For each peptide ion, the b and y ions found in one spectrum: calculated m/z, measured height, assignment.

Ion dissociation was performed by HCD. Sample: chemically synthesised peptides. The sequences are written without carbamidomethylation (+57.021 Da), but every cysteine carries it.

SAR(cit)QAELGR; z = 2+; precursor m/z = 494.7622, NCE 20
159.076	29% b2,
175.119	6% y1,
232.140	27% y2,
273.156	7% y5(2+),
316.162	34% b3,
337.185	5% y6(2+),
345.224	21% y3,
415.728	96% y7(2+),
444.220	13% b4,
451.246	8% y8(2+),
474.267	34% y4,
515.257	8% b5,
545.304	69% y5,
644.300	5% b6,
673.363	100% y6,
757.384	5% b7,
814.405	6% b8,
830.448	9% y7

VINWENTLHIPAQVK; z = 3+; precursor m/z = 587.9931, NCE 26
147.113	3% y1,
213.160	20% b2,
246.181	2% y2,
327.203	6% b3,
396.740	1% y7(2+),
542.330	20% y5,
560.827	6% y10(2+),
625.349	13% y11(2+),
655.414	5% y6,
718.388	27% y12(2+),
758.899	2% b13(2+),
775.410	100% y13(2+),
792.473	6% y7,
831.952	11% y14(2+),
905.557	2% y8,
1120.647	2% y10,
1249.690	2% y11

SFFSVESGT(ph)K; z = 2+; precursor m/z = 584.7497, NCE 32
147.113	24% y1,
235.108	100% b2,
382.176	12% b3,
472.180	18% y4,
601.223	14% y5,
700.291	27% y6,
787.323	70% y7,
934.392	86% y8

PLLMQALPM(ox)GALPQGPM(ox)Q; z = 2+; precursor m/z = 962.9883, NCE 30
147.076	7% y1,
211.144	7% b2,
294.112	8% y2,
324.228	12% b3,
391.165	32% y3,
448.186	40% y4,
455.269	5% b4,
576.245	3% y5,
583.327	10% b5,
654.364	41% b6,
673.297	100% y6,
767.448	29% b7,
786.381	10% y7,
1139.595	9% b11,
1158.528	13% y11,
1252.679	8% b12

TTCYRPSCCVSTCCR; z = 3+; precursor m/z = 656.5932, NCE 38
175.119	13% y1,
203.103	19% b2,
335.150	7% y2,
471.683	4% y7(2+),
495.180	16% y3,
596.228	21% y4,
643.741	4% y10(2+),
682.298	7% b5,
683.260	100% y5,
721.791	12% y11(2+),
782.328	28% y6,
803.323	31% y12(2+),
883.338	92% y13(2+),
933.862	17% y14(2+),
942.359	11% y7,
1026.413	6% b8,
1186.444	4% b9,
1189.422	10% y9,
1286.474	34% y10

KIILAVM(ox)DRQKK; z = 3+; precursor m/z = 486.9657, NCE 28
147.113	9% y1,
242.186	7% b2,
275.208	1% y2,
280.187	3% y4(2+),
355.270	3% b3,
460.753	3% y7(2+),
468.354	2% b4,
496.271	14% y8(2+),
539.392	2% b5,
552.813	31% y9(2+),
559.367	3% y4,
592.845	2% b10(2+),
609.355	100% y10(2+),
656.892	10% b11(2+),
665.897	52% y11(2+),
821.430	2% y6,
920.498	2% y7,
991.535	3% y8,
1104.619	2% y9

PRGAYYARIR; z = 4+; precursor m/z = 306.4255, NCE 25
127.584	8% b2(2+),
156.095	6% b3(2+),
175.119	8% y1,
191.614	5% b4(2+),
254.161	5% b2,
258.174	20% y4(2+),
281.161	2% y6(3+),
288.203	4% y2,
311.183	7% b3,
339.706	100% y5(2+),
375.881	59% y9(3+),
382.220	29% b4,
421.238	61% y6(2+),
456.756	8% y7(2+),
468.246	1% b8(2+),
485.267	23% y8(2+),
515.341	1% y4,
545.283	8% b5

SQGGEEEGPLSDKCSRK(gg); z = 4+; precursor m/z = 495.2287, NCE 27
216.098	31% b2,
273.119	4% b3,
330.141	4% b4,
396.711	3% y5(2+),
402.208	35% y9(3+),
421.215	12% y10(3+),
454.224	4% y6(2+),
459.183	11% b5,
497.740	29% y7(2+),
504.289	3% y3,
550.258	2% y13(3+),
554.282	20% y8(2+),
569.265	3% y14(3+),
588.226	18% b6,
602.809	79% y9(2+),
631.320	100% y10(2+),
664.320	5% y4,
695.841	36% y11(2+),
717.269	2% b7,
760.362	22% y12(2+),
774.290	4% b8,
792.414	3% y5,
824.883	13% y13(2+),
853.394	4% y14(2+),
907.441	1% y6,
994.473	4% y7

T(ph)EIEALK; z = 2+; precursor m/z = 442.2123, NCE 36
147.113	100% y1,
260.197	72% y2,
331.234	83% y3,
460.277	84% y4,
573.361	82% y5,
702.403	75% y6

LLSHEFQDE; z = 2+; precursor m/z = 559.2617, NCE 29
148.060	72% y1,
227.175	20% b2,
263.087	100% y2,
580.309	40% b5,
727.377	48% b6,
855.436	55% b7,
891.348	35% y7,
970.463	40% b8,
1004.432	19% y8

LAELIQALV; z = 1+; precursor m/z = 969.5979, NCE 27
185.128	6% b2,
231.170	2% y2,
314.171	28% b3,
427.255	64% b4,
430.266	19% y4,
540.339	41% b5,
543.350	6% y5,
668.398	33% b6,
739.435	100% b7,
852.519	39% b8

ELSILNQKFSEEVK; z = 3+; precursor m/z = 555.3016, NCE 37
147.113	63% y1,
243.134	12% b2,
246.181	67% y2,
375.224	11% y3,
433.735	4% y7(2+),
497.764	7% y8(2+),
504.266	5% y4,
554.785	43% y9(2+),
591.298	54% y5,
611.327	68% y10(2+),
667.869	14% y11(2+),
711.385	12% y12(2+),
738.367	100% y6,
866.462	57% y7,
994.520	15% y8,
1108.563	32% y9,
1221.647	16% y10

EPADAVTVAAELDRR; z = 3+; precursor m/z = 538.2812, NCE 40
166.114	22% y2(2+),
175.119	69% y1,
227.103	2% b2,
280.169	9% y4(2+),
331.220	89% y2,
344.690	3% y5(2+),
380.209	9% y6(2+),
415.728	25% y7(2+),
446.247	3% y3,
465.262	28% y8(2+),
515.786	100% y9(2+),
559.331	6% y4,
565.320	63% y10(2+),
600.838	76% y11(2+),
658.352	43% y12(2+),
688.374	3% y5,
693.870	44% y13(2+),
742.397	20% y14(2+),
759.411	7% y6,
830.448	13% y7,
929.516	4% y8,
1030.564	5% y9